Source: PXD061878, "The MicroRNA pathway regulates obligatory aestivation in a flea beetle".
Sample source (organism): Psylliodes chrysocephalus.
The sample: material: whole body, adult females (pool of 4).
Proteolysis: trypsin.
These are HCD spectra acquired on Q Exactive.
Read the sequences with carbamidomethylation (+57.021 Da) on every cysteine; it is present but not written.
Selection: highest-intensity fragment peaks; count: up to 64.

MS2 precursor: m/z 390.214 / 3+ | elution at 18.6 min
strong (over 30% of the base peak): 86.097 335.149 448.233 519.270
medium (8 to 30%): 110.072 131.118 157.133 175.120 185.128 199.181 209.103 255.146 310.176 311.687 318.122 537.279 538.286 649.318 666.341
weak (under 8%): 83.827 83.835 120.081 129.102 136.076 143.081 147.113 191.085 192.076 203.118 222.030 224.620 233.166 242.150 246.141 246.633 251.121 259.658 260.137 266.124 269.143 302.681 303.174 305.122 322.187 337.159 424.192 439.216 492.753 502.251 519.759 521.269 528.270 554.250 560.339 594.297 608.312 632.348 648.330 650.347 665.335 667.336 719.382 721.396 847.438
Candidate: IAHQSLAICR
Reliability: 99%
Molecular formula: C49H85N17O14S | Matched intensity: 63% | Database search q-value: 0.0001 | Measured neutral mass: 1167.620 Da
Assigned peaks: y1 = 175.120 | y2 = 335.149 | y3 = 448.233 | y3^2 = 224.620 | y4 = 519.270 | y4^2 = 260.137 | y5 = 632.348 | y6 = 719.382 | y7 = 847.438 | y8^2 = 492.753 | y9^2 = 528.270 | b2 = 185.128 | b3 = 322.187 | b5 = 537.279 | b5^2 = 269.143 | b7 = 721.396 | y2-NH3 = 318.122 | y4-NH3 = 502.251 | y9-NH3^2 = 519.759 | a2 = 157.133 | internal AH = 209.103 | internal HQ = 266.124 | internal AHQ = 337.159 | internal AHQS = 424.192 | L/I immonium = 86.097 | H immonium = 110.072